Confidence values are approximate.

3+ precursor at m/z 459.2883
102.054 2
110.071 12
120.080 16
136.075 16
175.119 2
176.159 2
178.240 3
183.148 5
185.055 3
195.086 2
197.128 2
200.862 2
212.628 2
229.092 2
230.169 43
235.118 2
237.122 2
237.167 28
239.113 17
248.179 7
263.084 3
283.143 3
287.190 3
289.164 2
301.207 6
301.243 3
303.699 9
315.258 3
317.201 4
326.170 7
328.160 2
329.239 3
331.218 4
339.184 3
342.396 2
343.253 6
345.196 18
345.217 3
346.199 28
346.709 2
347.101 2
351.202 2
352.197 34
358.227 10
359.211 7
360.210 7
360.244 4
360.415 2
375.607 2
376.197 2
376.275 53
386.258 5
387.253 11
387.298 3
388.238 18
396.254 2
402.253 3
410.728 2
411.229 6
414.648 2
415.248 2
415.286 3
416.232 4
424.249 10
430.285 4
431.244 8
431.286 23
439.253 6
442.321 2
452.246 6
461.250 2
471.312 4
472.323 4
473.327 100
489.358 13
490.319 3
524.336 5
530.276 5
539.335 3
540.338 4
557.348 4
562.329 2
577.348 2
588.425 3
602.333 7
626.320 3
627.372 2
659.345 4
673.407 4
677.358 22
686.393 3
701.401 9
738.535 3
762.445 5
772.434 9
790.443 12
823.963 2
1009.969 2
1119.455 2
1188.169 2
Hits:
#1 THLPIDLLPK(tmt), 99%
Mods: a TMT 6/10/11-plex tag on K10 | Precursor mass error: -0.5 ppm | Share of listed intensity explained: 46% | Bond coverage: 7 of 9 | From protein: Sulfotransferase (SULT1B1, M3W895) | Protein positions: 108-117 | Organism: Felis catus | Neutral mass: 1374.843 Da | Order not shown by the fragments: T1-H2, P4-I5
Matched peaks:
473.327  y2
376.275  y1
230.169  whole tag
352.197  b3
237.167  y2(2+)
677.358  b6
239.113  b2
110.071  imm(H)
790.443  b7
772.434  b7-H2O
326.170  internal PID
439.253  internal LPID
762.445  a7
659.345  b6-H2O
339.184  b6(2+)
562.329  b5

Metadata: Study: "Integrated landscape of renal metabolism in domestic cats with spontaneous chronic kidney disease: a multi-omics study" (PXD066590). Derived from Felis catus. Recorded for this sample: material: kidney cortex. Proteolytic enzyme: trypsin. Spectrometer: Orbitrap Fusion Lumos.